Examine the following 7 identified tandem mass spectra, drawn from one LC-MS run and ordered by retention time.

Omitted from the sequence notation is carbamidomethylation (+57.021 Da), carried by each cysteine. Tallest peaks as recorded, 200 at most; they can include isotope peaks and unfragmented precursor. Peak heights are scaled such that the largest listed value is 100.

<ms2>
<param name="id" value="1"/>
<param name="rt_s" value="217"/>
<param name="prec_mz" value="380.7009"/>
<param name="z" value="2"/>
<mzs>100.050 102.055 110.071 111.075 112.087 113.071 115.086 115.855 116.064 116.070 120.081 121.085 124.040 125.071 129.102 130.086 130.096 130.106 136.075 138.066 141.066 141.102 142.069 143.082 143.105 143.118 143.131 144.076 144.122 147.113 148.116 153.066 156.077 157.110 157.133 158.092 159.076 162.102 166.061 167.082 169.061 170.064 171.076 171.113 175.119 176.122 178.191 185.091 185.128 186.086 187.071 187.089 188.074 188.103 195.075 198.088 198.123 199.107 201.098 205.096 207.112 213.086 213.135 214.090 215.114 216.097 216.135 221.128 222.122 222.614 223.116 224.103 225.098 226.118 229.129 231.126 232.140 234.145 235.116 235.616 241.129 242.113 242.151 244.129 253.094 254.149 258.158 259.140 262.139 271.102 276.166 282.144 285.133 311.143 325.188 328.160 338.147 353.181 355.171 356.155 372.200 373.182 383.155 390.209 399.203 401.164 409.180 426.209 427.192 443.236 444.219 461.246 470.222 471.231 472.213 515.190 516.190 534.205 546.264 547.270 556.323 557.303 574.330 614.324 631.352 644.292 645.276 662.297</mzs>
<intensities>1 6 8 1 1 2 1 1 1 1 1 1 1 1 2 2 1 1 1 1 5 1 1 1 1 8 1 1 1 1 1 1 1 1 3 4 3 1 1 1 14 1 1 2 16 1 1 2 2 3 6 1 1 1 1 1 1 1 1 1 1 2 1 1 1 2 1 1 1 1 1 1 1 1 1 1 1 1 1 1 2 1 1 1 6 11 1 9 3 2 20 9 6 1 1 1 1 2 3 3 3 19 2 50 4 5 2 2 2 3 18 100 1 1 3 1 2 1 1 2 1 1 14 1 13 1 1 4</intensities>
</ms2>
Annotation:
- 461.246: y4
- 390.209: y3
- 276.166: y2
- 373.182: y3-NH3
- 444.219: y4-NH3
- 175.119: y1
- 169.061: b2-H2O
- 574.330: y5
- 631.352: y6
- 282.144: b3-H2O
- 259.140: y2-NH3
- 143.118: internal GL-CO
- 187.071: b2
- 102.055: a1
- 158.092: y1-NH3
- 157.133: internal LA-CO
- 372.200: y3-H2O
- 443.236: y4-H2O
- 186.086: internal AN
- 159.076: a2
- 216.097: internal NT
- 185.128: internal LA
- 171.113: internal GL
- 353.181: b4-H2O
- 112.087: R-NH3 immonium
- 258.158: y2-H2O
- 222.614: y4-NH3++
- 188.103: internal NT-CO
- 557.303: y5-NH3
- 198.088: internal NT-H2O
- 222.122: y4-H2O++
- 170.064: b2-H2O iso1
- 614.324: y6-NH3
- 242.151: internal GLA
- 157.110: y1-H2O
- 176.122: y1 iso1
- 223.116: y4-NH3++ iso1
- 187.089: internal AN iso1
- 188.074: b2 iso1
- 556.323: y5-H2O
- 231.126: y4++
- 144.122: internal GL-CO iso1
Top candidate: EGLANTR (confidence 99%)
Chemical formula: C30H53N11O12 | Matched intensity: 74% | Bond coverage: 6 of 6

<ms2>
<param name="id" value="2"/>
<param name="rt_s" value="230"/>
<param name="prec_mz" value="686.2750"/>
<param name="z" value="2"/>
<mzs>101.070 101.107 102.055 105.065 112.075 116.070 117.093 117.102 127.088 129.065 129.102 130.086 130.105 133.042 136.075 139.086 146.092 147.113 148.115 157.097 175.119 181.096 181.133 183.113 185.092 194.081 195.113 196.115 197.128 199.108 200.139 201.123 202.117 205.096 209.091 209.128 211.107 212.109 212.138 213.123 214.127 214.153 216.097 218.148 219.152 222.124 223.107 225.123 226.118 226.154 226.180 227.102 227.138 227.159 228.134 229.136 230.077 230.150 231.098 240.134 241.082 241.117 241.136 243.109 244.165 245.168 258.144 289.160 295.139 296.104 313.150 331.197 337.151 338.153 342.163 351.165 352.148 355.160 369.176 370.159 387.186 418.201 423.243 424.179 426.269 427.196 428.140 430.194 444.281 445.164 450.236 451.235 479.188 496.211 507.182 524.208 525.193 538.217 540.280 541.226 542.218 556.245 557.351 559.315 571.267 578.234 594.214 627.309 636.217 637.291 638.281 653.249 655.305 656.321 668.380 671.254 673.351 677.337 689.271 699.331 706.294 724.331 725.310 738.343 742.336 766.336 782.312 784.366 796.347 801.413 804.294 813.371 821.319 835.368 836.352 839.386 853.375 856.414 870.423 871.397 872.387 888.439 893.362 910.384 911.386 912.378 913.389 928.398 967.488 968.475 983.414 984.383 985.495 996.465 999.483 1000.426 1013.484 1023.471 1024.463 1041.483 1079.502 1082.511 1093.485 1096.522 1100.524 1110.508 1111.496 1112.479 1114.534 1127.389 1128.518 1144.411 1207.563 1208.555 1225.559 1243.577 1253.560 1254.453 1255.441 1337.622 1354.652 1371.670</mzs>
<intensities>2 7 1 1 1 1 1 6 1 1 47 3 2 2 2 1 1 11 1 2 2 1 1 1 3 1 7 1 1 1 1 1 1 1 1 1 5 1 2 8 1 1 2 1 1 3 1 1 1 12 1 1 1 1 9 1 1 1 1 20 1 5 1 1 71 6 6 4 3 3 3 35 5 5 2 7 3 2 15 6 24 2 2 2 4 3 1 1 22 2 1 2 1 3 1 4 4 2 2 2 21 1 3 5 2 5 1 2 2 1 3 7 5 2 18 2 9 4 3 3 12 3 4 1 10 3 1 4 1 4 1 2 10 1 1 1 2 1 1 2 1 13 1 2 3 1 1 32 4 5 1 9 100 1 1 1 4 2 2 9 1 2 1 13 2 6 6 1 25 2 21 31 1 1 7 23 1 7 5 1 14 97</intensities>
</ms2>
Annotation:
- 1144.411: y8
- 706.294: y5
- 821.319: y6
- 984.383: y7
- 228.134: b2
- 1254.453: y9-H2O
- 211.107: b2-NH3
- 1255.441: y9-NH3
- 578.234: y4
- 289.160: y2
- 689.271: y5-NH3
- 1127.389: y8-NH3
- 418.201: y3
- 175.119: y1
- 136.075: Y immonium
- 133.042: C(cam) immonium
- 101.070: Q immonium
- 200.139: a2
- 804.294: y6-NH3
- 212.109: b2-NH3 iso1
- 229.136: b2 iso1
- 102.055: E immonium
Top candidate: VQCYDQCENR (confidence 90%)
Chemical formula: C53H82N18O21S2 | Matched intensity: 11% | Bond coverage: 8 of 9

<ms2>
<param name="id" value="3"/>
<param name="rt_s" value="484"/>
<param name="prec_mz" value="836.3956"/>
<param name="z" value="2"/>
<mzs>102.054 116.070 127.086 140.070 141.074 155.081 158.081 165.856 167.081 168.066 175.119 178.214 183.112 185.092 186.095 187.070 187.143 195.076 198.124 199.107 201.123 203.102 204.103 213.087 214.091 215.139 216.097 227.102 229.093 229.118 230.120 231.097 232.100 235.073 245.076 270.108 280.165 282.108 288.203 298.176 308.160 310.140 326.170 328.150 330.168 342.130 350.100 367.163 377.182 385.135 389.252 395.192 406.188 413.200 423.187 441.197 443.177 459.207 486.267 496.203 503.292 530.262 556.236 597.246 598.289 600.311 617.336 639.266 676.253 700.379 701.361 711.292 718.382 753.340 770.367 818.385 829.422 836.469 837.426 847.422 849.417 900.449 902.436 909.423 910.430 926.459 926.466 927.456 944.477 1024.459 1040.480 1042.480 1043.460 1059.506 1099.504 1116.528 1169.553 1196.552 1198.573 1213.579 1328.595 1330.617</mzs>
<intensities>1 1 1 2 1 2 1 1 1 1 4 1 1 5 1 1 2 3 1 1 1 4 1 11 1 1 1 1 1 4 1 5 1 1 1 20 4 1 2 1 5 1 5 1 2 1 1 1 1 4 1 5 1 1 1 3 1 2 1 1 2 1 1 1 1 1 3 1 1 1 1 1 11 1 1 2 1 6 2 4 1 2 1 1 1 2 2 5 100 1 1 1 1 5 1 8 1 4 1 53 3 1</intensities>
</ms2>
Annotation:
- 944.477: y8
- 1213.579: y11
- 270.108: internal DPG
- 718.382: y6
- 213.087: b2-H2O
- 1116.528: y10
- 231.097: b2
- 326.170: b3-H2O
- 927.456: y8-NH3
- 1059.506: y9
- 385.135: internal DPGD
- 229.118: internal LD
- 175.119: y1
- 203.102: a2
- 847.422: y7
- 1196.552: y11-NH3
- 1328.595: y12
- 441.197: b4-H2O
- 617.336: y5
- 330.168: internal TLD
- 155.081: internal PG
- 288.203: y2
- 459.207: b4
- 926.466: y8-H2O
- 187.143: internal TL-CO
- 503.292: y4
- 227.102: internal PE
- 389.252: y3
- 214.091: b2-H2O iso1
- 215.139: internal TL
- 496.203: internal PGDPE
- 102.054: a1
- 328.150: internal PET
- 829.422: y7-H2O
- 486.267: y4-NH3
- 600.311: y5-NH3
- 199.107: internal PE-CO
- 443.177: internal DPET
- 556.236: internal PETNN
- 1042.480: y9-NH3
- 201.123: internal LD-CO
- 230.120: internal LD iso1
- 127.086: internal PG-CO
- 701.361: y6-NH3
- 216.097: internal TN
- 1099.504: y10-NH3
- 342.130: internal DPE
- 310.140: internal PET-H2O
- 598.289: y11-H2O++
- 597.246: internal PGDPET
- 367.163: internal PGDP
- 232.100: b2 iso1
- 229.093: internal NN
- 204.103: a2 iso1
Top candidate: ETLDPGDPETNNTIR (confidence 99%)
Chemical formula: C68H110N20O29 | Matched intensity: 83% | Bond coverage: 13 of 14

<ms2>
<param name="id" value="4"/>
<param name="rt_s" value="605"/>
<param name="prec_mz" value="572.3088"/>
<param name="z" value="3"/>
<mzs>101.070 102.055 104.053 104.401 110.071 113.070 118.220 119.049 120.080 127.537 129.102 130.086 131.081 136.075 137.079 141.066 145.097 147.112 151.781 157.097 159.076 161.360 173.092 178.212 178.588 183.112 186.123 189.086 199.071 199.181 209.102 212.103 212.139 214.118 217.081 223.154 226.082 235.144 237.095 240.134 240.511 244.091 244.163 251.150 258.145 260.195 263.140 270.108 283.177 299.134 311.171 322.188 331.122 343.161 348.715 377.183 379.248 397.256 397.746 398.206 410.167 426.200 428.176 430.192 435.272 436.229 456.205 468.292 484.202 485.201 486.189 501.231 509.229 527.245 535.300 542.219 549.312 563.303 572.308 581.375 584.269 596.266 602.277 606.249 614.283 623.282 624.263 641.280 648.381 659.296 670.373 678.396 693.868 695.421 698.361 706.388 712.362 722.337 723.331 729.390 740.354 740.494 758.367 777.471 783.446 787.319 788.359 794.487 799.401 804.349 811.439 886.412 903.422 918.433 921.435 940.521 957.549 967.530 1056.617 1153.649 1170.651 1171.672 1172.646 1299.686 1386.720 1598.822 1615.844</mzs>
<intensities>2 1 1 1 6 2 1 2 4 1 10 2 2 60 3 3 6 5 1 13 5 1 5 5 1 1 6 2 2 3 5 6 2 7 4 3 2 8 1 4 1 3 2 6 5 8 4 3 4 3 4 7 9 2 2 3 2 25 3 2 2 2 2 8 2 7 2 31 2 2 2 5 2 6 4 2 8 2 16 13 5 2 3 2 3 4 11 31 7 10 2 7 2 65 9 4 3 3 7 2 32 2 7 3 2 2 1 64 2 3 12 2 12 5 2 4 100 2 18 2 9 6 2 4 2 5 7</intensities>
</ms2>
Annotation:
- 957.549: y8
- 695.421: y6
- 794.487: y7
- 136.075: Y immonium
- 740.354: b8-H2O
- 641.280: b7-H2O
- 468.292: y4
- 397.256: y3
- 1056.617: y9
- 572.308: precursor+++
- 581.375: y5
- 157.097: b2
- 903.422: b9-H2O
- 129.102: a2
- 659.296: b7
- 331.122: internal SEN
- 1170.651: y10
- 430.192: internal SENV
- 260.195: y2
- 235.144: internal VY-CO
- 214.118: internal NV
- 322.188: internal IAH
- 678.396: y6-NH3
- 758.367: b8
- 1615.844: y15
- 436.229: internal NIAH
- 110.071: H immonium
- 145.097: internal TA-CO
- 251.150: internal HL
- 527.245: b6-H2O
- 186.123: internal NV-CO
- 159.076: internal GT
- 258.145: b3
- 209.102: internal AH
- 147.112: y1
- 1598.822: y15-NH3
- 173.092: internal TA
- 240.134: b3-H2O
- 311.171: b4-H2O
- 217.081: internal SE
- 940.521: y8-NH3
- 1299.686: y11
- 263.140: internal VY
- 244.091: internal EN
- 137.079: Y immonium iso1
- 377.183: internal NVY
- 397.746: y7++
- 141.066: internal GT-H2O
- 777.471: y7-NH3
- 223.154: internal HL-CO
- 130.086: y1-NH3
- 398.206: b5-H2O
- 343.161: internal ENV
- 693.868: y12++
- 199.071: internal SE-H2O
- 1386.720: y12
- 435.272: internal IAHL
- 226.082: internal EN-H2O
- 921.435: b9
- 729.390: y13++
- 1153.649: y10-NH3
- 131.081: internal GT-CO
- 189.086: internal SE-CO
- 102.055: E immonium
Top candidate: VGTASENVYVNIAHLK (confidence 99%)
Chemical formula: C76H123N21O24 | Matched intensity: 79% | Bond coverage: 15 of 15

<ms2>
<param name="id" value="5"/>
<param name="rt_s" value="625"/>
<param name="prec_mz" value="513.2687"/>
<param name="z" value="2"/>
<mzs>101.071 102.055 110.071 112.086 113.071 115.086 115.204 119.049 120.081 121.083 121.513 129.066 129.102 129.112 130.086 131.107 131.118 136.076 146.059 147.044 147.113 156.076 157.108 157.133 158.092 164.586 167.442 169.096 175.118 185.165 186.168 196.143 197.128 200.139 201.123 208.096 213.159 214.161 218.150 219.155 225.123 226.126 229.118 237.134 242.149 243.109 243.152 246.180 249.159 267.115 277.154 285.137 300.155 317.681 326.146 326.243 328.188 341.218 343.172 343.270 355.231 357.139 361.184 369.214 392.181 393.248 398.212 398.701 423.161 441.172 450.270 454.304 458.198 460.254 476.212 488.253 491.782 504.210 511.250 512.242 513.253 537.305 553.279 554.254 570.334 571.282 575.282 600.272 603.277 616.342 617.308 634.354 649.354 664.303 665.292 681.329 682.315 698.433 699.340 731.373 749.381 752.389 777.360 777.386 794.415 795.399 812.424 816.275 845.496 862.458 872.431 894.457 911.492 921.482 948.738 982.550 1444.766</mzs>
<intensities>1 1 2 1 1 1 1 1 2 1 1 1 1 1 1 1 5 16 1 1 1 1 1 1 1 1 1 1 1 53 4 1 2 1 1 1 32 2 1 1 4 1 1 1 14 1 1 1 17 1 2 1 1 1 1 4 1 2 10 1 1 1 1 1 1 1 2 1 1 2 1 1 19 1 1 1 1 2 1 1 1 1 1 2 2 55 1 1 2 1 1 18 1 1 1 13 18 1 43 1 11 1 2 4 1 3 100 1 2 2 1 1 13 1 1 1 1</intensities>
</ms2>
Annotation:
- 634.354: y6
- 249.159: a2
- 136.076: Y immonium
- 749.381: y7
- 120.081: F immonium
- 277.154: b2
- 862.458: y8
- 147.113: y1
- 537.305: y5
- 392.181: b3
- 450.270: y4
- 246.180: y2
- 129.102: y1-H2O
- 317.681: y6++
- 130.086: y1-NH3
- 616.342: y6-H2O
- 731.373: y7-H2O
- 393.248: y3
- 121.083: F immonium iso1
Top candidate: YIDPSGFVK (confidence 90%)
Chemical formula: C49H72N10O14 | Matched intensity: 14% | Bond coverage: 8 of 8

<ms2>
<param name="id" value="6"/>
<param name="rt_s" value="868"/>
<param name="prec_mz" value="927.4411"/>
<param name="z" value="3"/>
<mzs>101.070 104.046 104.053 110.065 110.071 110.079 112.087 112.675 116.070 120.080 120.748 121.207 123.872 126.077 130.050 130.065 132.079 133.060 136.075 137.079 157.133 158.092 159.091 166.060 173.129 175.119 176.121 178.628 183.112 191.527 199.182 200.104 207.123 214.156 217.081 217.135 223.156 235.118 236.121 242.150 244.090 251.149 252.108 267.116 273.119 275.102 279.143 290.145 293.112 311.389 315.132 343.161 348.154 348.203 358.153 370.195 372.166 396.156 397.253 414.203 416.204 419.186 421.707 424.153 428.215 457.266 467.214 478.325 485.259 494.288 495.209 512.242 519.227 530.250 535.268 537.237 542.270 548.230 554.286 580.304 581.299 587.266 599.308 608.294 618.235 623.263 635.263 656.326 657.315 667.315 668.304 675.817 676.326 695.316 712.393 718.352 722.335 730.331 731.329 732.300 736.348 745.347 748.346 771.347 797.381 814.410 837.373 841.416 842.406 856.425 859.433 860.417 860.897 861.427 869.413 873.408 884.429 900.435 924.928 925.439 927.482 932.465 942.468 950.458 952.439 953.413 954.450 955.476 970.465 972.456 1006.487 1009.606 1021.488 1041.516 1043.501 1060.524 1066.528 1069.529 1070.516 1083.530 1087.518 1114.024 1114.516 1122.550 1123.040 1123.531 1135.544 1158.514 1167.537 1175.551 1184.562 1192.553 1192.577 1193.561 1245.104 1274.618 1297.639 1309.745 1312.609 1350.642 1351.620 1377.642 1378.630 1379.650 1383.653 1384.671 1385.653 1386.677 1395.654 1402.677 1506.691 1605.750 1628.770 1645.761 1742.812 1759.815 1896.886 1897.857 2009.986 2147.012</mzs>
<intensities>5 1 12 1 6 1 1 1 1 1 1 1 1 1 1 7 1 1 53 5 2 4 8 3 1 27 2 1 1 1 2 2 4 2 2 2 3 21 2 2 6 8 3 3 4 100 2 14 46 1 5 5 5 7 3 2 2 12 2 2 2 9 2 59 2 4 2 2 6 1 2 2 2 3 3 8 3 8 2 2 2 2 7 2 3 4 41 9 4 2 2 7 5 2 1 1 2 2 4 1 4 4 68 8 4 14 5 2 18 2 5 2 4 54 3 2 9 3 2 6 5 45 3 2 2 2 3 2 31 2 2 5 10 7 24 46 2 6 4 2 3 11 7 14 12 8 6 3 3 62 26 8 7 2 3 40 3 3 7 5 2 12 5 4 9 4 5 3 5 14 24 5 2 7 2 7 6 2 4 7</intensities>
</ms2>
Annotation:
- 275.102: b2-H2O
- 748.346: y6
- 1175.551: y10
- 424.153: b3
- 861.427: y7
- 136.075: Y immonium
- 1060.524: y9
- 293.112: b2
- 932.465: y8
- 635.263: y5
- 1274.618: y11
- 175.119: y1
- 1506.691: b12
- 1043.501: y9-NH3
- 235.118: internal PH
- 1402.677: y12
- 290.145: y2
- 1122.550: y19++
- 104.053: M immonium
- 396.156: a3
- 1114.024: y19-NH3++
- 1021.488: b8
- 884.429: b7
- 656.326: internal PHLHNG
- 419.186: y3
- 537.237: b4
- 159.091: W immonium
- 771.347: b6
- 251.149: internal HL
- 1192.553: b10
- 548.230: y4
- 1759.815: y15
- 348.203: internal LPH
- 2147.012: y18
- 1645.761: y14
- 1114.516: y19-NH3++ iso1
- 110.071: H immonium
- 1896.886: y16
- 485.259: internal PHLH
- 244.090: internal DQ
- 101.070: Q immonium
- 1605.750: b13
- 315.132: internal DQA
- 137.079: Y immonium iso1
- 343.161: internal QVD
- 1385.653: y12-NH3
- 860.897: b14++
- 207.123: internal PH-CO
- 273.119: y2-NH3
- 158.092: y1-NH3
- 618.235: y5-NH3
- 252.108: internal HN
- 1158.514: y10-NH3
- 223.156: internal HL-CO
- 358.153: internal NGW
- 924.928: b15++
- 1193.561: b10 iso1
- 428.215: internal DQAI
- 372.166: internal GWQ
- 176.121: y1 iso1
- 730.331: y6-H2O
- 217.081: internal SE
- 236.121: internal PH iso1
- 519.227: b4-H2O
- 495.209: internal HNGW
- 200.104: internal QA
- 112.087: R-NH3 immonium
- 130.050: b1
Top candidate: (+42.01)-SYMLPHLHNGWQVDQAILSEEDR (confidence 99%)
Chemical formula: C122H182N34O39S | Matched intensity: 71% | Bond coverage: 22 of 22

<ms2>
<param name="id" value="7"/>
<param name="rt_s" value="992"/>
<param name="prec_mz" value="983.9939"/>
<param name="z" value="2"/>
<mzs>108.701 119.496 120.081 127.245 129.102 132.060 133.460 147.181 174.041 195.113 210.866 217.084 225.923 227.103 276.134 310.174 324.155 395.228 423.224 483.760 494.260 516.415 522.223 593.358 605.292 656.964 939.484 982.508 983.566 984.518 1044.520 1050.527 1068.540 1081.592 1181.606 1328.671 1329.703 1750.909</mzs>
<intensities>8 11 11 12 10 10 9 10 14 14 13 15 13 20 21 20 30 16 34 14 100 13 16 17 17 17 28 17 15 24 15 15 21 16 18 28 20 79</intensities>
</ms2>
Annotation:
- 494.260: y4
- 1750.909: y15
- 423.224: internal PPEV
- 324.155: internal PPE
- 1328.671: y11
- 939.484: y8
- 1068.540: y9
- 276.134: internal FQ
- 310.174: y2
- 227.103: internal PE
- 1181.606: y10
- 605.292: y5-NH3
- 522.223: b5-H2O
- 1050.527: y9-H2O
- 217.084: b2
- 195.113: internal PP
- 120.081: F immonium
- 129.102: y1-H2O
Top candidate: ESPPEVFIEGIFQPSYK (confidence 90%)
Chemical formula: C93H135N19O28 | Matched intensity: 64% | Bond coverage: 7 of 16

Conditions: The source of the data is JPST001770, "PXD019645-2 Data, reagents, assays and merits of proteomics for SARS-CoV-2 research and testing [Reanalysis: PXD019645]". Cell line proteomes, deep-scale with peptide fractionation; LC-MS/MS on an Orbitrap Fusion Lumos; reanalysed with MaxQuant. Protease used: trypsin. The instrument used was Orbitrap Fusion Lumos.